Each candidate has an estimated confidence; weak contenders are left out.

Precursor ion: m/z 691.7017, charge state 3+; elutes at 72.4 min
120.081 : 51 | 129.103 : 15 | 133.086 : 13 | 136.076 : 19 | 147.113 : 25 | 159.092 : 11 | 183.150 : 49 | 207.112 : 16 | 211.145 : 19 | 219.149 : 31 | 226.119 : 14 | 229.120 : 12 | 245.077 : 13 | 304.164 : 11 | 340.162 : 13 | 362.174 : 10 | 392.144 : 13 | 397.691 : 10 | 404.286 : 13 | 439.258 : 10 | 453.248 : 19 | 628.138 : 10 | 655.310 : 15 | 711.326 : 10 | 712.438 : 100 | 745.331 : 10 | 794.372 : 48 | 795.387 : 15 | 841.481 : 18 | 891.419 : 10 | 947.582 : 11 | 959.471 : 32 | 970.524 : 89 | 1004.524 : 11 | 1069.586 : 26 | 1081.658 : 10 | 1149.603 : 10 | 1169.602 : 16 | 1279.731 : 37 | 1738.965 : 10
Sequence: VFDEFK(+27.99)PLVEEPQNLIK
Chance of being right: 0.90
Calculated mass: 2072.0830 Da | Intensity explained: 72% | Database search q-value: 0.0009 | Protein: Albumin (ALB, P02768) | Residues: 397-413
Peaks accounted for: 120.08 imm F | 129.10 y1-H2O | 147.11 y1 | 183.15 int. PL-CO | 211.15 int. PL | 219.15 a2 | 226.12 int. PQ | 229.12 int. VE | 245.08 int. DE | 304.16 int. FK(+27.99) | 340.16 int. PQN | 362.17 b3 | 392.14 int. FDE | 397.69 b6++ | 439.26 int. PLVE | 453.25 int. PQNL | 712.44 y6 | 794.37 b6 | 841.48 y7 | 970.52 y8 | 1069.59 y9 | 1279.73 y11

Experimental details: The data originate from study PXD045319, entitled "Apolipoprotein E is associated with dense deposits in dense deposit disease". Derived from Homo sapiens. The study compares the glomerular proteome of two forms of C3 glomerulopathy, dense deposit disease and C3 glomerulonephritis, to explain why deposits appear dense only in dense deposit disease. Glomeruli were laser-microdissected from kidney biopsies of patient cases and controls and analysed by label-free LC-MS/MS. Experimental condition: material: laser-microdissected glomeruli (FFPE kidney biopsy). The proteins underwent trypsin digestion.